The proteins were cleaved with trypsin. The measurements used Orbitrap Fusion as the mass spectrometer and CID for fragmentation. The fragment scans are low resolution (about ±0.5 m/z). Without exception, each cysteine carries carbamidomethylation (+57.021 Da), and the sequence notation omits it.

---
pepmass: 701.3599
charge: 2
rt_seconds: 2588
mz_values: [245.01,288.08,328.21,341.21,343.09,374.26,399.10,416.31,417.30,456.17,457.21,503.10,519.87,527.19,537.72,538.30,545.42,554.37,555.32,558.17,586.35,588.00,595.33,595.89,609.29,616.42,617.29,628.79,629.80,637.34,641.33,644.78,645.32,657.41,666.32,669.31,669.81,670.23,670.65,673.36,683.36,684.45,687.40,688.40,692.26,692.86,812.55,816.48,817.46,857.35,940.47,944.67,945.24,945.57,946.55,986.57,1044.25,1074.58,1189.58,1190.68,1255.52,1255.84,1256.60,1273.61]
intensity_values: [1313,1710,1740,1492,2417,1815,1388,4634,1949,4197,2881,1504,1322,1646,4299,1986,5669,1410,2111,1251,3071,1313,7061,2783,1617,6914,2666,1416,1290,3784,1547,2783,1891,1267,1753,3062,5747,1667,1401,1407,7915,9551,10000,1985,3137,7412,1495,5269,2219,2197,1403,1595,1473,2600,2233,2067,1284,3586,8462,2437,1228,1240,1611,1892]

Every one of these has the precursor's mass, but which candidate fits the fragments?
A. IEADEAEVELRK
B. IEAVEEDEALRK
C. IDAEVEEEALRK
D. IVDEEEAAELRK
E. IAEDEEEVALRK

D, i.e. IVDEEEAAELRK. Matches among the b and y ions: 8 for A, 6 for B, 7 for C, 18 for D and 10 for E.

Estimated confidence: 0.99
Peak annotations:
- 328.21: b3
- 416.31: y3
- 457.21: b4
- 537.72: y9++
- 545.42: y4
- 586.35: b5
- 595.33: y10++
- 616.42: y5
- 617.29: y5 13C
- 644.78: y11++
- 687.40: y6
- 688.40: y6 13C
- 692.26: precursor-H2O++
- 816.48: y7
- 817.46: y7 13C
- 857.35: b8
- 945.57: y8
- 986.57: b9
- 1074.58: y9
- 1189.58: y10
- 1190.68: y10 13C
- 1255.52: b11